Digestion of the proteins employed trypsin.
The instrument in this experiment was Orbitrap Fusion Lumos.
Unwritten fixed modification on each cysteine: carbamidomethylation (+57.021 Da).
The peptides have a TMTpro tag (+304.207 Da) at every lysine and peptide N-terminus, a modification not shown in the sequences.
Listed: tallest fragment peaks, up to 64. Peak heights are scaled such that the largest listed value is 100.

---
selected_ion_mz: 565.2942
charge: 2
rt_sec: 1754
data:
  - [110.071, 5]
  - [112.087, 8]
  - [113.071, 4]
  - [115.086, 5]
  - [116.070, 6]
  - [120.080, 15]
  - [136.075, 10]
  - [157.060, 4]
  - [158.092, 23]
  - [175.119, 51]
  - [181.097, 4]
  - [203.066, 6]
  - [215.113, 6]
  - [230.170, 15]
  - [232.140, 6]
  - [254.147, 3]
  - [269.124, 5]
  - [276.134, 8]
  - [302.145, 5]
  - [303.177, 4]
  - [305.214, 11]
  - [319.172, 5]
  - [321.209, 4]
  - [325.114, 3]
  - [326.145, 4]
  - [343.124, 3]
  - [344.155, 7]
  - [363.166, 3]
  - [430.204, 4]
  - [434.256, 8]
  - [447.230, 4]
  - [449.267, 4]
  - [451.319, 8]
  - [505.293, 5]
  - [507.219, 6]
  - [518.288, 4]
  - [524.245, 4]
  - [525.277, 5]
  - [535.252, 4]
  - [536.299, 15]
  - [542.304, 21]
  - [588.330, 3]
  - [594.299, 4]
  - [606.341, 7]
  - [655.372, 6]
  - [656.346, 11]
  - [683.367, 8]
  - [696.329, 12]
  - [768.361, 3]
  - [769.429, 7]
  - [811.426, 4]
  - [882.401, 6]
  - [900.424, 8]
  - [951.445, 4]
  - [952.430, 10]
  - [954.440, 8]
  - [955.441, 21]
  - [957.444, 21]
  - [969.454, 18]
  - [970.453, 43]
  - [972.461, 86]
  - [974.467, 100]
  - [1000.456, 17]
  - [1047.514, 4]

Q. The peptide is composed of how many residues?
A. 8 amino acid residues.

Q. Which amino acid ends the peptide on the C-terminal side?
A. Arginine, R.

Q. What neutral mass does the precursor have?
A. 1128.574 Da, where the mass equals 2 times (m/z − 1.00728).

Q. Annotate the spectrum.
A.
mz,ion
112.087,imm(R-NH3)
120.080,imm(F)
158.092,y1-NH3+
175.119,y1+
215.113,y2-NH3+
232.140,y2+
302.145,y3-NH3+
305.214,intact tag
319.172,y3+
363.166,int(SFQ)
430.204,y4-NH3+
447.230,y4+
449.267,b2+
518.288,b3-H2O+
536.299,b3+
594.299,y5+
655.372,a4+
683.367,b4+
768.361,y7+
811.426,b5+

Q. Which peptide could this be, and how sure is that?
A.
#1 GSSFQSGR (prob. 90%)
#2 EATYGER (prob. 10%)
The fragments do not clearly separate these candidates.